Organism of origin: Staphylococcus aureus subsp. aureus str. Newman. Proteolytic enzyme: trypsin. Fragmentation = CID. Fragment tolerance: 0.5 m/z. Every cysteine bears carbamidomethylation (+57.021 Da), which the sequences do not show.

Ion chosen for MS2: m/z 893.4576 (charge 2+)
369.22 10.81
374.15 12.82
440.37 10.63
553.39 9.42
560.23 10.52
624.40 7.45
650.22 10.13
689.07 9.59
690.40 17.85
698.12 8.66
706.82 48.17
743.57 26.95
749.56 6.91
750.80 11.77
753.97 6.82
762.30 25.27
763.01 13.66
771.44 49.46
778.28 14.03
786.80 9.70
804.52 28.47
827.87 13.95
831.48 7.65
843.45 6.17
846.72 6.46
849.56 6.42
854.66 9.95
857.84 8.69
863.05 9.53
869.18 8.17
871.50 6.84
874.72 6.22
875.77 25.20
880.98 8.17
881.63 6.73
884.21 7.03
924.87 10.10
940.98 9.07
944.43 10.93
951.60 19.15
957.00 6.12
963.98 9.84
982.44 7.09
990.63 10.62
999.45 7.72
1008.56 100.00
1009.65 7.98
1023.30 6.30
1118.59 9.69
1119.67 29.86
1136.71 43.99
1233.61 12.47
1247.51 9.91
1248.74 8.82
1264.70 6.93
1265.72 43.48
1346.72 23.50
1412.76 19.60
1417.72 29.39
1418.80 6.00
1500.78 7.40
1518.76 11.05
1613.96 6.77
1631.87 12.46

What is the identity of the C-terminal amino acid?
Residue: lysine (K).

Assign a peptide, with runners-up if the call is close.
MLEFEQGFNHLATLK(+8.01) (near certain)

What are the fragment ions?
y3+ 369.22; y4+ 440.37; y5+ 553.39; y6+ 690.40; y7+ 804.52; y8+ 951.60; y9+ 1008.56; y10+ 1136.71; y11+ 1265.72; y12+ 1412.76; y12++ 706.82; y13++ 771.44; b3+ 374.15; b5+ 650.22; b6+ 778.28; b8+ 982.44; b10+ 1233.61; b11+ 1346.72; b12+ 1417.72; b13+ 1518.76; b14+ 1631.87; y9-H2O+ 990.63; y10-H2O+ 1118.59; y10-NH3+ 1119.67; y11-H2O++ 624.40; b13-H2O+ 1500.78; b14-H2O+ 1613.96; y9+ iso1 1009.65; b12+ iso1 1418.80

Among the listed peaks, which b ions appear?
b3, b5, b6, b8, b10, b11, b12, b13 and b14.

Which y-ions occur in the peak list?
y3, y4, y5, y6, y7, y8, y9, y10, y11, y12 and y13.

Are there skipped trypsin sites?
No site was missed.

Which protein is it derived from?
Cell division protein FtsZ (ftsZ, P0A031), residues 1 to 15; number of other genes with the same peptide: 1.